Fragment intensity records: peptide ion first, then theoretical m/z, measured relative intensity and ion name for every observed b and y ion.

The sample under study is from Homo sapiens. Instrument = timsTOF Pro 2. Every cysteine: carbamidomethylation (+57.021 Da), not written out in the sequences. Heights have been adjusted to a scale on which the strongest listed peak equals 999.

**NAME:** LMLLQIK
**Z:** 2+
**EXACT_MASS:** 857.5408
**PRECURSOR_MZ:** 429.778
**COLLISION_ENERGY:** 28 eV
ProductMz|intensity|ion
245.132|320|b2
260.197|82|y2
388.255|723|y3
501.340|999|y4
599.359|201|b5
614.424|485|y5
745.464|343|y6
//

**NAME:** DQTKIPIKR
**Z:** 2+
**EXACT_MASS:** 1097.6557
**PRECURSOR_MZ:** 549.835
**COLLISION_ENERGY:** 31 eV
ProductMz|intensity|ion
244.093|289|b2
345.140|83|b3
473.235|355|b4
513.351|999|y4
586.320|330|b5
626.435|669|y5
754.530|190|y6
855.577|553|y7
//

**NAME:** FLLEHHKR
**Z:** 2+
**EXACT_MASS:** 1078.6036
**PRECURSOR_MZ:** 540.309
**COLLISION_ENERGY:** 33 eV
ProductMz|intensity|ion
261.160|285|b2
303.214|637|y2
440.273|702|y3
577.332|483|y4
640.345|428|b5
706.374|999|y5
819.458|351|y6
//

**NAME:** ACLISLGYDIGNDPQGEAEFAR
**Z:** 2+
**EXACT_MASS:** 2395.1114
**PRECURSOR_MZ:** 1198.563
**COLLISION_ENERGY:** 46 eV
ProductMz|intensity|ion
246.156|160|y2
345.159|426|b3
393.224|240|y3
458.243|684|b4
522.267|444|y4
545.275|641|b5
593.304|506|y5
658.359|296|b6
715.381|284|b7
722.347|210|y6
779.368|321|y7
878.444|382|b8
907.427|68|y8
993.471|493|b9
1004.480|882|y9
1106.555|999|b10
1119.506|345|y10
1163.577|278|b11
1233.549|339|y11
1277.620|240|b12
1290.571|691|y12
1392.646|376|b13
1403.655|284|y13
1518.682|450|y14
1617.758|160|b15
1681.745|136|y15
//

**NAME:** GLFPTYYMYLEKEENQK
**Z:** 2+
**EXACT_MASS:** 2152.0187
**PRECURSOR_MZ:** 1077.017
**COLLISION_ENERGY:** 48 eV
ProductMz|intensity|ion
389.214|696|y3
647.299|696|y5
775.394|151|y6
842.408|787|b7
904.437|999|y7
1180.584|863|y9
1474.688|348|y11
//

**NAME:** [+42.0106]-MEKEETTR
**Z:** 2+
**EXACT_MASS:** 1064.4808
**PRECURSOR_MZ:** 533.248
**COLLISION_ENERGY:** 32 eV
ProductMz|intensity|ion
276.167|170|y2
303.101|81|b2
377.214|418|y3
431.196|216|b3
506.257|999|y4
560.238|174|b4
635.299|559|y5
763.394|174|y6
892.437|305|y7
//

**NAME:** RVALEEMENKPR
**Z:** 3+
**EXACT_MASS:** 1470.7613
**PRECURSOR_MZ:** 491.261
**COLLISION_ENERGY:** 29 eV
ProductMz|intensity|ion
272.172|112|y2
327.214|482|b3
387.700|259|y6++
400.267|299|y3
440.298|522|b4
514.310|602|y4
569.341|999|b5
643.352|651|y5
698.383|999|b6
774.393|45|y6
829.424|129|b7
958.466|98|b8
1032.478|201|y8
//